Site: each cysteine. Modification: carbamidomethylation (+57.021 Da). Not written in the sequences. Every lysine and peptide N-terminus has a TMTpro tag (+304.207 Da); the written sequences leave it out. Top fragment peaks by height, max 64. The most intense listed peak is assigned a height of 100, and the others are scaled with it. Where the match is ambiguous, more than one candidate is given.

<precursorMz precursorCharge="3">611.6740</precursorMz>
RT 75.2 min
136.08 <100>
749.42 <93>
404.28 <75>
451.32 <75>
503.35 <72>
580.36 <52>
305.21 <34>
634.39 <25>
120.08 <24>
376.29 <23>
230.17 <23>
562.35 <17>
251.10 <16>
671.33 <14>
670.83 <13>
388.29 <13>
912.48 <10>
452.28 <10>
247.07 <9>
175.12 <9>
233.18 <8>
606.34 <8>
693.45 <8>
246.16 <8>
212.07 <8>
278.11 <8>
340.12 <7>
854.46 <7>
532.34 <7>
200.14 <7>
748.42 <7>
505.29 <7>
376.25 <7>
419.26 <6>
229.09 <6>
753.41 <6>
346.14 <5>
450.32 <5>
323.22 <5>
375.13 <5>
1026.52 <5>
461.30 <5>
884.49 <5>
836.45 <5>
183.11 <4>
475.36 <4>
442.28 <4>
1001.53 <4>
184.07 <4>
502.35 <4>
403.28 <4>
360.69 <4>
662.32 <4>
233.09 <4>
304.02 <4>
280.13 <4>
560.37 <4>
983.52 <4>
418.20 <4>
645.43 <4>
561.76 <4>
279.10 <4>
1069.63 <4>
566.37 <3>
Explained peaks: [(136.08, "imm Y"), (749.42, "b4"), (404.28, "b1"), (451.32, "y1"), (503.35, "b2"), (580.36, "y2"), (305.21, "cleaved tag"), (634.39, "b3"), (376.29, "a1"), (562.35, "y2-H2O"), (251.10, "int. DY-CO"), (912.48, "b5"), (247.07, "int. MD"), (693.45, "y3"), (278.11, "int. YN"), (229.09, "int. NN"), (346.14, "int. VMD"), (1026.52, "b6"), (884.49, "a5"), (475.36, "a2"), (279.10, "int. DY")]
Candidate: VVMDYNNLEK
Reliability: 99%
Monoisotopic mass: 1831.9999 Da; Error: +0.1 ppm; Intensity explained: 69%; Bond coverage: 9 of 9; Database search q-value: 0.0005; Protein: Purine nucleoside phosphorylase (Pnp, P85973); Protein positions: 245-254; Species: Rattus norvegicus

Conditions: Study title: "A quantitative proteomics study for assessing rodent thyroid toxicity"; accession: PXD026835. Sample species: Rattus norvegicus. Sample details: strain: Wistar (RjHan:WI), male; material: liver; fraction: 2. Digested with trypsin. MS/MS on Q Exactive HF, fragmentation by HCD.